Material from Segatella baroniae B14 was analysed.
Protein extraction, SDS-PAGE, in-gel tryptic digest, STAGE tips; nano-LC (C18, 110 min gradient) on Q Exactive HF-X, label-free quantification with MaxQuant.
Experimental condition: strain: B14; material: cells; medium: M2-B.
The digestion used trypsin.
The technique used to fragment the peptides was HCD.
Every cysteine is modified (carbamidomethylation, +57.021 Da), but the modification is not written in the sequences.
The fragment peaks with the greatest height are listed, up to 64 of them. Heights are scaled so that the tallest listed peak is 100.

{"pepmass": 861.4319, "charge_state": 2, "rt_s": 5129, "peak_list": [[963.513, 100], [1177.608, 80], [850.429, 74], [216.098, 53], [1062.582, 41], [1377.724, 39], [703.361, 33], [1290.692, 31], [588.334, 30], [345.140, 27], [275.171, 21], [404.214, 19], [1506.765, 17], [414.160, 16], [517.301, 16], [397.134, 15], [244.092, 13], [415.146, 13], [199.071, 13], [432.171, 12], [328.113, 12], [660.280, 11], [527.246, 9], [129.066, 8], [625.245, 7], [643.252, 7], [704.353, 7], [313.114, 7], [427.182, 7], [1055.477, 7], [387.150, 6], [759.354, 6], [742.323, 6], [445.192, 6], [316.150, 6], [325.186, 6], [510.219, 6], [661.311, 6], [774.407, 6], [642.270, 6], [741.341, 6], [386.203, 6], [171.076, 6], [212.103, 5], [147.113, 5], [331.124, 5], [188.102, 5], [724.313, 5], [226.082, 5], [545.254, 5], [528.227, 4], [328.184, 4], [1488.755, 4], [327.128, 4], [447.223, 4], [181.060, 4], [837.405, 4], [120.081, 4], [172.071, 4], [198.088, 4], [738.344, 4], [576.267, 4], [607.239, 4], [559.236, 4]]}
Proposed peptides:
1) TNESLDVLFDALEGAK (confidence 0.99)
Mods: none; Calculated mass: 1720.8519 Da; Precursor mass error: -1.6 ppm; Intensity explained: 87%; Organism: Segatella baroniae; Measured neutral mass: 1720.849 Da; Order not shown by the fragments: T1-N2, G14-A15
Marked peaks: 147.113 [y1] | 275.171 [y3] | 404.214 [y4] | 517.301 [y5] | 588.334 [y6] | 703.361 [y7] | 850.429 [y8] | 963.513 [y9] | 1062.582 [y10] | 1177.608 [y11] | 1290.692 [y12] | 1377.724 [y13] | 1506.765 [y14] | 216.098 [b2] | 345.140 [b3] | 432.171 [b4] | 545.254 [b5] | 660.280 [b6] | 759.354 [b7] | 386.203 [y4-H2O] | 1488.755 [y14-H2O] | 198.088 [b2-H2O] | 199.071 [b2-NH3] | 327.128 [b3-H2O] | 328.113 [b3-NH3] | 414.160 [b4-H2O] | 415.146 [b4-NH3] | 527.246 [b5-H2O] | 528.227 [b5-NH3] | 642.270 [b6-H2O] | 643.252 [b6-NH3] | 741.341 [b7-H2O] | 742.323 [b7-NH3] | 188.102 [a2] | 129.066 [int(GA)] | 226.082 [int(NE-H2O)] | 244.092 [int(NE)] | 313.114 [int(NES-H2O)] | 316.150 [int(SLD)] | 328.184 [int(LDV)] | 331.124 [int(NES)] | 445.192 [int(ESLD)] | 447.223 [int(LFDA)] | 120.081 [imm. F]